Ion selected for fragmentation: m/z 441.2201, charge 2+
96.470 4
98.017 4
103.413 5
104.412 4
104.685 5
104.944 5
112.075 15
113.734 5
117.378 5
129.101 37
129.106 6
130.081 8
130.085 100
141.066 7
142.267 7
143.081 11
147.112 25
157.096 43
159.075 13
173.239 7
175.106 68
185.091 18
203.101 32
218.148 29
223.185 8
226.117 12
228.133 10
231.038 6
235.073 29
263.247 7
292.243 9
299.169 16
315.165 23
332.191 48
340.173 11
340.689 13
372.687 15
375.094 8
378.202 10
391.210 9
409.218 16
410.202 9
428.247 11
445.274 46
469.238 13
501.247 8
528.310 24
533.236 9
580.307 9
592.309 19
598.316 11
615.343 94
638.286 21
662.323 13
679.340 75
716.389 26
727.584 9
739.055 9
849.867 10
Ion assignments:
129.10: y1-H2O
130.09: y1-NH3
147.11: y1
175.11: a2
185.09: b2-H2O
203.10: b2
218.15: y2
228.13: internal-LN
235.07: internal-SM[Oxidation]
299.17: internal-LNA
315.17: y3-NH3
332.19: y3
340.17: y6++
409.22: prec-CH4SO++
428.25: y4-NH3
445.27: y4
528.31: y5-CH4SO
592.31: y5
615.34: y6-CH4SO
679.34: y6
716.39: y7-CH4SO
Sequence: TTSM[Oxidation]LNAK, probability 0.99
PTMs: oxidation on M4
Elemental formula: C35H64N10O14S
Calculated mass: 880.4324 Da
Precursor mass error: -7.7 ppm
Intensity explained: 67%
Bond coverage: 6 of 7

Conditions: Digestion was done with trypsin. Measured on Orbitrap Fusion Lumos (HCD).